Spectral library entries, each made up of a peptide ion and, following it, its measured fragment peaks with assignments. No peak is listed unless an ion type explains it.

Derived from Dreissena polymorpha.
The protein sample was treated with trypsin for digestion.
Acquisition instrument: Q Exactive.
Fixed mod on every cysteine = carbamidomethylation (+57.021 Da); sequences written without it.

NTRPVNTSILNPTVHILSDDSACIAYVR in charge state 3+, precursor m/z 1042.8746
productMz 223.15 | i 11 | annotation internal HI-28
productMz 237.13 | i 6 | annotation internal VH
productMz 251.15 | i 12 | annotation internal HI
productMz 372.20 | i 6 | annotation b3
productMz 426.72 | i 6 | annotation y7(2+)
productMz 435.23 | i 6 | annotation internal PTVH
productMz 483.26 | i 8 | annotation b9-18(2+)
productMz 508.29 | i 6 | annotation y4
productMz 548.81 | i 6 | annotation b10(2+)
productMz 605.83 | i 10 | annotation b11(2+)
productMz 695.87 | i 5 | annotation b13-18(2+)
productMz 696.37 | i 8 | annotation b13-17(2+)
productMz 745.40 | i 7 | annotation b14-18(2+)
productMz 810.40 | i 20 | annotation y14(2+)
productMz 822.94 | i 44 | annotation b15(2+)
productMz 852.43 | i 9 | annotation y7
productMz 870.45 | i 8 | annotation b8
productMz 879.49 | i 20 | annotation b16(2+)
productMz 936.02 | i 7 | annotation b17(2+)
productMz 939.47 | i 29 | annotation y8
productMz 955.53 | i 6 | annotation a9
productMz 983.53 | i 21 | annotation b9
productMz 1054.50 | i 20 | annotation y9
productMz 1096.61 | i 25 | annotation b10
productMz 1169.53 | i 16 | annotation y10
productMz 1193.62 | i 5 | annotation b11-17
productMz 1210.65 | i 60 | annotation b11
productMz 1256.56 | i 55 | annotation y11
productMz 1369.64 | i 100 | annotation y12
productMz 1408.76 | i 9 | annotation b13
productMz 1479.83 | i 20 | annotation a14
productMz 1482.73 | i 43 | annotation y13
productMz 1507.82 | i 47 | annotation b14
productMz 1619.78 | i 34 | annotation y14
productMz 1916.95 | i 7 | annotation y17
Reliability: firm

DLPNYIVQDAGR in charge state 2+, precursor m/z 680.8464
productMz 101.07 | i 6 | annotation imm Q
productMz 136.08 | i 21 | annotation imm Y
productMz 158.09 | i 7 | annotation y1-17
productMz 175.12 | i 27 | annotation y1
productMz 184.11 | i 14 | annotation internal PN-28
productMz 201.12 | i 58 | annotation a2
productMz 212.10 | i 92 | annotation internal PN
productMz 229.12 | i 7 | annotation b2
productMz 232.14 | i 7 | annotation y2
productMz 244.09 | i 7 | annotation internal QD
productMz 250.12 | i 6 | annotation internal NY-28
productMz 278.11 | i 6 | annotation internal NY
productMz 303.18 | i 44 | annotation y3
productMz 375.17 | i 55 | annotation internal PNY
productMz 418.20 | i 13 | annotation y4
productMz 529.24 | i 9 | annotation y5-17
productMz 546.26 | i 31 | annotation y5
productMz 566.79 | i 15 | annotation y10(2+)
productMz 614.82 | i 8 | annotation y11-17(2+)
productMz 645.33 | i 100 | annotation y6
productMz 758.42 | i 67 | annotation y7
productMz 921.48 | i 55 | annotation y8
productMz 1035.52 | i 35 | annotation y9
productMz 1132.58 | i 28 | annotation y10
Reliability: firm

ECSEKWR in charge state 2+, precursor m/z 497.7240
productMz 84.04 | i 18 | annotation imm E-18
productMz 84.08 | i 100 | annotation imm K-17
productMz 102.06 | i 28 | annotation a1
productMz 133.04 | i 8 | annotation imm C(cam)
productMz 158.09 | i 7 | annotation y1-17
productMz 175.12 | i 56 | annotation y1
productMz 272.07 | i 8 | annotation b2-18
productMz 300.67 | i 7 | annotation y4-18(2+)
productMz 344.17 | i 7 | annotation y2-17
productMz 353.19 | i 8 | annotation y5(2+)
productMz 359.10 | i 6 | annotation b3-18
productMz 361.20 | i 48 | annotation y2
productMz 424.20 | i 6 | annotation y6-18(2+)
productMz 433.20 | i 21 | annotation y6(2+)
productMz 488.72 | i 39 | annotation precursor-18(2+)
productMz 489.29 | i 37 | annotation y3
productMz 600.32 | i 5 | annotation y4-18
productMz 618.33 | i 24 | annotation y4
productMz 705.37 | i 83 | annotation y5
productMz 865.40 | i 9 | annotation y6
Reliability: firm

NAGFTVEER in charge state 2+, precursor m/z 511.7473
productMz 72.08 | i 43 | annotation imm V
productMz 74.06 | i 12 | annotation imm T
productMz 84.04 | i 21 | annotation imm E-18
productMz 87.06 | i 16 | annotation a1
productMz 102.06 | i 7 | annotation imm E
productMz 112.09 | i 13 | annotation imm R-17
productMz 120.08 | i 100 | annotation imm F
productMz 158.09 | i 68 | annotation a2
productMz 169.06 | i 6 | annotation b2-17
productMz 175.12 | i 64 | annotation y1
productMz 186.09 | i 54 | annotation b2
productMz 243.11 | i 15 | annotation b3
productMz 304.16 | i 25 | annotation y2
productMz 433.20 | i 5 | annotation y3
productMz 532.27 | i 21 | annotation y4
productMz 633.32 | i 41 | annotation y5
productMz 780.39 | i 16 | annotation y6
productMz 837.41 | i 50 | annotation y7
Reliability: firm

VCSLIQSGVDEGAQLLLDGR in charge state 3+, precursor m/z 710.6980
productMz 158.09 | i 7 | annotation y1-17
productMz 173.13 | i 7 | annotation internal SL-28
productMz 175.12 | i 20 | annotation y1
productMz 200.10 | i 7 | annotation internal AQ
productMz 201.12 | i 12 | annotation internal SL
productMz 217.08 | i 24 | annotation internal DE-28
productMz 232.11 | i 7 | annotation a2
productMz 232.14 | i 100 | annotation y2
productMz 242.15 | i 10 | annotation internal IQ
productMz 245.08 | i 15 | annotation internal DE
productMz 257.13 | i 9 | annotation internal GAQ
productMz 260.11 | i 17 | annotation b2
productMz 302.10 | i 15 | annotation internal DEG
productMz 329.13 | i 18 | annotation b3-18
productMz 343.14 | i 10 | annotation internal CSL-18
productMz 359.16 | i 8 | annotation internal SGVD
productMz 361.15 | i 13 | annotation internal CSL
productMz 398.74 | i 6 | annotation y7-18(2+)
productMz 442.21 | i 23 | annotation b4-18
productMz 460.25 | i 46 | annotation y4
productMz 474.24 | i 12 | annotation internal CSLI
productMz 573.33 | i 77 | annotation y5
productMz 686.42 | i 56 | annotation y6
productMz 701.36 | i 7 | annotation b6
productMz 797.45 | i 13 | annotation y7-17
productMz 814.48 | i 37 | annotation y7
productMz 885.52 | i 13 | annotation y8
productMz 942.54 | i 41 | annotation y9
productMz 1071.58 | i 15 | annotation y10
productMz 1186.61 | i 30 | annotation y11
productMz 1429.72 | i 7 | annotation y14
Reliability: firm